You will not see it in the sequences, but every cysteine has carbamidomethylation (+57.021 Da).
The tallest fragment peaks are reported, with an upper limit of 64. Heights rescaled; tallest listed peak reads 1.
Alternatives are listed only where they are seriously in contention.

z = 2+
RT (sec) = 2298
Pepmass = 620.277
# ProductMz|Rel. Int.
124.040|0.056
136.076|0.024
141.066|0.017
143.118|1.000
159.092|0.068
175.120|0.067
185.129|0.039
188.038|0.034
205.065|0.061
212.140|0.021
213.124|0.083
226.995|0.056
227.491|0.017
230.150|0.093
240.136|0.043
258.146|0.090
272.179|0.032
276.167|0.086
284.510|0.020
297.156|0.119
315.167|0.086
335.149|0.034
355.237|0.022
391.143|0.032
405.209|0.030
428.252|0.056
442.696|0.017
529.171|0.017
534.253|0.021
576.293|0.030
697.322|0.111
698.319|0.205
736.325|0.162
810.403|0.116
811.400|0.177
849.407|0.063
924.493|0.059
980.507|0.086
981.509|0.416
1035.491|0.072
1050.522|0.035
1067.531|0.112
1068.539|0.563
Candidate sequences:
- GM[Oxidation]WICQICR (0.90)
Calculated mass: 1238.5359 Da
Bonds covered: 6 of 8
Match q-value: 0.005
Source protein: Histone acetyltransferase KAT6A (KAT6A, Q92794)
Protein positions: 303-311
Taxon: Homo sapiens
Measured neutral mass: 1238.539 Da
Residues whose order the peaks leave open: G1-M2, Q6-I7
Marked peaks: 175.12: y1 | 335.15: y2 | 576.29: y4 | 736.33: y5 | 849.41: y6 | 1035.49: y7 | 205.07: b2 | 391.14: b3 | 141.07: b2-CH4SO | 159.09: imm. W

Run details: organism=Homo sapiens. Proteins were proteolysed with trypsin. Spectra were acquired by HCD fragmentation; the instrument was Orbitrap Exploris 480.